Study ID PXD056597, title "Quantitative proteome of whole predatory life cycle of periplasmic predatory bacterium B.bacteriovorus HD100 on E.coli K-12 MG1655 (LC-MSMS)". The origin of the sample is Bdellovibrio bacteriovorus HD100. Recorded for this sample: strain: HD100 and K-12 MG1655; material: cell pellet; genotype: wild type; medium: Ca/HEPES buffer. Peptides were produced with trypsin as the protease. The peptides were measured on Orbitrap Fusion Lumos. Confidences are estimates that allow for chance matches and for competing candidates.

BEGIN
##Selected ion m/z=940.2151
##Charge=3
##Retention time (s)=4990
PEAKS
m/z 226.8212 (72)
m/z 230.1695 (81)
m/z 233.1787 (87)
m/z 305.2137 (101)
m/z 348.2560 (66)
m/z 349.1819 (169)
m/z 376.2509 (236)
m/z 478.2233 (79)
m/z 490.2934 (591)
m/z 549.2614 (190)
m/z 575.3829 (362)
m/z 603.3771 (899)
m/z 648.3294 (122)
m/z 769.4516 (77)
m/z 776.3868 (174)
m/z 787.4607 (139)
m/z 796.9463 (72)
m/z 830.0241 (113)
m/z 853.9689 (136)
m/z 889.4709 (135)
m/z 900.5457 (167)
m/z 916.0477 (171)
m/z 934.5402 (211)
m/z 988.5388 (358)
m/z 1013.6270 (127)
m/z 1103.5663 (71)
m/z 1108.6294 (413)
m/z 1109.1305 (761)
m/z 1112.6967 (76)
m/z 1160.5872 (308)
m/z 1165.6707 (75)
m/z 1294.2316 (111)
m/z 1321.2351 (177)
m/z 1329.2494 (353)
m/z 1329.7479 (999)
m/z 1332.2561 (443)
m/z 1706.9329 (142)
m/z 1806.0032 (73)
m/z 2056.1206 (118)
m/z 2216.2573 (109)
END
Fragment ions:
y3	349.1819
y4	478.2233
y5	549.2614
y6	648.3294
y7	776.3868
y8	889.4709
y9	988.5388
y10	1103.5663
y11	1160.5872
y12²⁺	796.9463
y13	1706.9329
y13²⁺	853.9689
y14	1806.0032
y18	2216.2573
y18²⁺	1108.6294
b1	376.2509
b2	490.2934
b3	603.3771
b5	787.4607
b6	900.5457
b7	1013.6270
b8	1112.6967
b10²⁺	830.0241
b12²⁺	916.0477
b5-H2O	769.4516
a1	348.2560
a3	575.3829
precursor-NH3³⁺	934.5402
cleaved tag	305.2137
y18²⁺ iso1	1109.1305
Peptide call: (+304.21)-ANIPSILVNK(+304.21)GDVIQVAESSR
Chance of being right: 99%
PTMs: a TMTpro tag on the N-terminus and a TMTpro tag on K10; Share of listed intensity explained: 73%; Protein's organism: Bdellovibrio bacteriovorus; Observed mass: 2817.623 Da